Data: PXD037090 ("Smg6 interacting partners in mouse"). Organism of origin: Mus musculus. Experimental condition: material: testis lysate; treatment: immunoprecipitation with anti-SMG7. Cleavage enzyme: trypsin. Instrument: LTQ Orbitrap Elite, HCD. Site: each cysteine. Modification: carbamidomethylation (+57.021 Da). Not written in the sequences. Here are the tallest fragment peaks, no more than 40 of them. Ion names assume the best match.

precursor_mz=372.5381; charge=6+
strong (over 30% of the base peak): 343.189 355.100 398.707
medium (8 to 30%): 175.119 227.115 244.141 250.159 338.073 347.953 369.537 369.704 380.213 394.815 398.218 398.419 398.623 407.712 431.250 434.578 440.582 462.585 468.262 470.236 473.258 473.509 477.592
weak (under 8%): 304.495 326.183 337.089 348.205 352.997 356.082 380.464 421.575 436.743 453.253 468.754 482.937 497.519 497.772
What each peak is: y1+ 175.119, b2-NH3+ 227.115, b2+ 244.141, y4++ 250.159, y8+++ 304.495, y3-NH3+ 326.183, y6++ 343.189, p-H2O^6 369.537, p-NH3^6 369.704, y7-H2O++ 398.707, y7++ 407.712, b11+++ 421.575, b12+++ 440.582, b4+ 470.236, y13+++ 482.937
Possible sequences: {"SRPETGRPRPKGPEGERPAR": "highly likely, 90%"}
Mass error: +0.5 ppm; Bonds covered: 9 of 19; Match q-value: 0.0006; Precursor neutral mass: 2229.185 Da; Residues whose order the peaks leave open: S1-R2, P3-E4, T5-R7, P8-K11, G15-E16, R17-A19